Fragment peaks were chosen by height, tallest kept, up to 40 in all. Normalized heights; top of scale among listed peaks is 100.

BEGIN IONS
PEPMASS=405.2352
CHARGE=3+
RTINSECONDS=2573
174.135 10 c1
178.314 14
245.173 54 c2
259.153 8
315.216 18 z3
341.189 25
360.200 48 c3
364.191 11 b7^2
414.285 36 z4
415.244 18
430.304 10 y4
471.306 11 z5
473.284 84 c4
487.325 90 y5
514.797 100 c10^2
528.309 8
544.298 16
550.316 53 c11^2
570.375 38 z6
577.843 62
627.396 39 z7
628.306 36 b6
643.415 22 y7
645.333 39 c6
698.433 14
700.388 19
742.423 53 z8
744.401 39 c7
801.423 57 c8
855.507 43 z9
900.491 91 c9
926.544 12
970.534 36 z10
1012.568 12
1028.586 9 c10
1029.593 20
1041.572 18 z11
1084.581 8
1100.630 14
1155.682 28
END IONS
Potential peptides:
  RADLDGVGVKAL [0.99]
Calculated monoisotopic mass: 1212.6826 Da; Precursor error: +0.9 ppm; Intensity explained: 79%; Bonds covered: 11 of 11; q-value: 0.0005; Protein: Pro-epidermal growth factor (EGF, P01133); Position in protein: 184-195; Organism: Homo sapiens; Neutral mass: 1212.684 Da

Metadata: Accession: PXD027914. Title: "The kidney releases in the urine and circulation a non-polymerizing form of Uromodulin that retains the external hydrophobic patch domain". Species: Homo sapiens. Sample conditions: method: Orbitrap Fusion Lumos, chymotrypsin digest, EThcD. Proteolysis was carried out with chymotrypsin. Frag. method: EThcD.